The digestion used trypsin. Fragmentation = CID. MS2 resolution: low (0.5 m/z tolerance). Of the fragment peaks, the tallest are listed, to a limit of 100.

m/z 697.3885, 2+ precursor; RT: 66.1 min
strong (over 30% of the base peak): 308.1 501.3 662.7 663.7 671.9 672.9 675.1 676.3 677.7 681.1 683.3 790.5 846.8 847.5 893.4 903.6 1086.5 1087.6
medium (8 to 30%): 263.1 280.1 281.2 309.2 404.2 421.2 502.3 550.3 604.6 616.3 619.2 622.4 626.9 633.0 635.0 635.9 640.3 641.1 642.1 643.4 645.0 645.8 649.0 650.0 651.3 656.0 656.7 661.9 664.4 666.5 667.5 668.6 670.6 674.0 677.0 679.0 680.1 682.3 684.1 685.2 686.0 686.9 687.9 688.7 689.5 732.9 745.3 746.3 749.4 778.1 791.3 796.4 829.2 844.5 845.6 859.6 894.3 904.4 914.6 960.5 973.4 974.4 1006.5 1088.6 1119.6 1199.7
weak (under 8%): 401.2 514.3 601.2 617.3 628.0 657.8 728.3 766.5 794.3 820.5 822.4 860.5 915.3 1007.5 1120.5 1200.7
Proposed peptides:
- H(cam)LLEVEDLLQK: 50%
- (cam)-HLLEVEDLLQK: 35%
The fragments leave the site open.
Ions assigned (first sequence):
280.1	a2
308.1	b2
421.2	b3
501.3	y4
502.3	y4 13C
550.3	b4
616.3	y5
728.3	y6-NH3
745.3	y6
746.3	y6 13C
844.5	y7
845.6	y7 13C
893.4	b7
894.3	b7 13C
973.4	y8
974.4	y8 13C
1006.5	b8
1007.5	b8 13C
1086.5	y9
1087.6	y9 13C
1119.6	b9
1120.5	b9 13C
1199.7	y10
1200.7	y10 13C